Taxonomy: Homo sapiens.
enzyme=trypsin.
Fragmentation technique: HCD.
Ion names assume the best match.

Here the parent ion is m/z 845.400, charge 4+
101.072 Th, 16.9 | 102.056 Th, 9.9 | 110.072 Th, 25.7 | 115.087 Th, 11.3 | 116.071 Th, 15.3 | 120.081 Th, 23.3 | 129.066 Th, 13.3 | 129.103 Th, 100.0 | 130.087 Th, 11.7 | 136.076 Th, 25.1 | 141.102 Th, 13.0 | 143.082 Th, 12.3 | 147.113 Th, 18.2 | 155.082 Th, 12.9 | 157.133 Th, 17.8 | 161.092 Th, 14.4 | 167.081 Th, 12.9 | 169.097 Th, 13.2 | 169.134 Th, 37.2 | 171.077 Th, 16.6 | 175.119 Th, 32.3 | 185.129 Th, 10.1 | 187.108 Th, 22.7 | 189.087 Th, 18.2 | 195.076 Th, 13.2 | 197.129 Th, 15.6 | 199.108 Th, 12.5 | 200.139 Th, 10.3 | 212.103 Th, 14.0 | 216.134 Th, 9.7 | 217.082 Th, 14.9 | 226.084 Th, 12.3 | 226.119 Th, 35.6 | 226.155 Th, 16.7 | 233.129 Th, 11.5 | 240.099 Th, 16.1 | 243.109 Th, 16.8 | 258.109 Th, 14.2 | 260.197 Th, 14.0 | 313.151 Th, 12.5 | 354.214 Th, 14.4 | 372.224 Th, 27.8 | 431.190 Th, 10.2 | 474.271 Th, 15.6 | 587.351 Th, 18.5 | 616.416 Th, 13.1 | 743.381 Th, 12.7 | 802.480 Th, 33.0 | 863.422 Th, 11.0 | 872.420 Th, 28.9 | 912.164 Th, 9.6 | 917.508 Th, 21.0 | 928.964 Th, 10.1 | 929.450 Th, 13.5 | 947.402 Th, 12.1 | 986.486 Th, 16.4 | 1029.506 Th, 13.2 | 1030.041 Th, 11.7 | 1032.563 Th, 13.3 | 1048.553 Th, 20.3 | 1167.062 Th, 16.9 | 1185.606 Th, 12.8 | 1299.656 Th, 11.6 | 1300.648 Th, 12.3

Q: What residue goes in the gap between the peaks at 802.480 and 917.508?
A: The peaks are 115.028 apart, matching aspartate (D) with residue mass 115.027.

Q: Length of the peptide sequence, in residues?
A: The peptide has 31 residues.

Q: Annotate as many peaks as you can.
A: y1 +R 175.119; y5 616.416; y7 +GE 802.480; y8 +D 917.508; y9 +M 1048.553; y10 +H 1185.606; y11 +N 1299.656; y13²⁺ +SV 743.381; y15²⁺ +EE 872.420; y16²⁺ +I 928.964; y18²⁺ +SN 1029.506; y21²⁺ +STS 1167.062; b2 +ST 189.087; b4 +NQ 431.190; b9 947.402; y3-NH3²⁺ 200.139; y15-H2O²⁺ 863.422; b2-H2O 171.077; a2 161.092; imm Q 101.072; imm E 102.056; imm H 110.072; y11 iso1 1300.648

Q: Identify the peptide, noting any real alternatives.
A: STNQQTATDVSTSSNIEESVNHMDGESLKLR (99%)

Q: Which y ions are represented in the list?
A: y1, y5, y7, y8, y9, y10, y11, y13, y15, y16, y18 and y21.

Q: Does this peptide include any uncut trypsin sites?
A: Number missed: 1, directly after K29.

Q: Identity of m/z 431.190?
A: m/z 431.190 is labelled b4, which refers to the first 4 residues (STNQ), charge 1+.